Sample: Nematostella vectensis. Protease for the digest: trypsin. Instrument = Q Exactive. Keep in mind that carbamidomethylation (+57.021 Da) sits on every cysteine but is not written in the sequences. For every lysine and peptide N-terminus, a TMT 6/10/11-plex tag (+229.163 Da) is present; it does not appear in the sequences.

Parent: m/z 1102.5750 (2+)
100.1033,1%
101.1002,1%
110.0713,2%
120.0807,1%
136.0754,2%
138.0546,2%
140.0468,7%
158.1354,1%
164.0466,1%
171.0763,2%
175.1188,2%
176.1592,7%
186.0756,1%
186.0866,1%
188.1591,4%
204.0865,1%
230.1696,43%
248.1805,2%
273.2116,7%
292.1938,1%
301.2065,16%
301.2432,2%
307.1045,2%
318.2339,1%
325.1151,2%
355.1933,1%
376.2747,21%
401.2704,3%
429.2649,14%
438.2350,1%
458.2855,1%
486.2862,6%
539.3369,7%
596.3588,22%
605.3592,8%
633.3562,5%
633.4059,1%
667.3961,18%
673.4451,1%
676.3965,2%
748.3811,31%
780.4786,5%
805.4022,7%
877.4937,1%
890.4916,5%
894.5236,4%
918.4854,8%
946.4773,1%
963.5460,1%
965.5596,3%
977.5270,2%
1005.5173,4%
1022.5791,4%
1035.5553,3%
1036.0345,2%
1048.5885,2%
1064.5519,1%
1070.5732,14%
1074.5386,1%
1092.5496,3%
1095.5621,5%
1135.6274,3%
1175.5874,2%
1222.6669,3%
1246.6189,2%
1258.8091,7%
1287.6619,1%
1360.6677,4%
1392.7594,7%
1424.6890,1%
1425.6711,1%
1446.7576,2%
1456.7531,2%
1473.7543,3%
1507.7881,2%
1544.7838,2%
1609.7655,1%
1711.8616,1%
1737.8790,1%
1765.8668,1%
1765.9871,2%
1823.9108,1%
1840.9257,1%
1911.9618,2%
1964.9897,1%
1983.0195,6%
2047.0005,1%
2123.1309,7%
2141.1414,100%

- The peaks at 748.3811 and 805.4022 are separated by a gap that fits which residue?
  Between the peaks lies a gap of 57.0211, matching glycine (G), for which the residue mass is 57.0215.

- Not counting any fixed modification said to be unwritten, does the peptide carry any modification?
  Yes: oxidation on M10.

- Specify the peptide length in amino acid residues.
  Its length is 17 residues.

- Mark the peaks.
  376.2747 (y1 +K) | 539.3369 (y2 +Y) | 596.3588 (y3 +G) | 667.3961 (y4 +A) | 780.4786 (y5 +I) | 894.5236 (y6 +N) | 965.5596 (y7 +A) | 1456.7531 (y12) | 301.2065 (b1 +A) | 429.2649 (b2 +Q) | 486.2862 (b3 +G) | 633.3562 (b4 +F) | 748.3811 (b5 +D) | 805.4022 (b6 +G) | 918.4854 (b7 +L) | 1005.5173 (b8 +S) | 1092.5496 (b9 +S) | 877.4937 (y6-NH3) | 1095.5621 (y8-NH3) | 1135.6274 (y9-CH4SO) | 1222.6669 (y10-CH4SO) | 1392.7594 (y12-CH4SO) | 1507.7881 (y13-CH4SO) | 1074.5386 (b9-H2O) | 1175.5874 (b10-CH4SO) | 1246.6189 (b11-CH4SO) | 1360.6677 (b12-CH4SO) | 1473.7543 (b13-CH4SO) | 1544.7838 (b14-CH4SO) | 273.2116 (a1) | 401.2704 (a2) | 605.3592 (a4) | 890.4916 (a7) | 977.5270 (a8) | 1064.5519 (a9) | 1070.5732 (precursor-CH4SO++) | 120.0807 (immonium F) | 136.0754 (immonium Y) | 230.1696 (tag ion)

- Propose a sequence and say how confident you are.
  AQGFDGLSSM(+15.99)ANIAGYK
Estimated confidence: 99%
Competing matches: none in contention

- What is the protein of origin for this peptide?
  NAD(P) transhydrogenase, mitochondrial (NEMVEDRAFT_v1g211039, A7SEI9), residues 117 to 133.

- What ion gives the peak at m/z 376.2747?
  m/z: 376.2747 | Ion: y1 | Description: the last residue (K), charge 1+

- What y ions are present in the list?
  y1, y2, y3, y4, y5, y6, y7 and y12.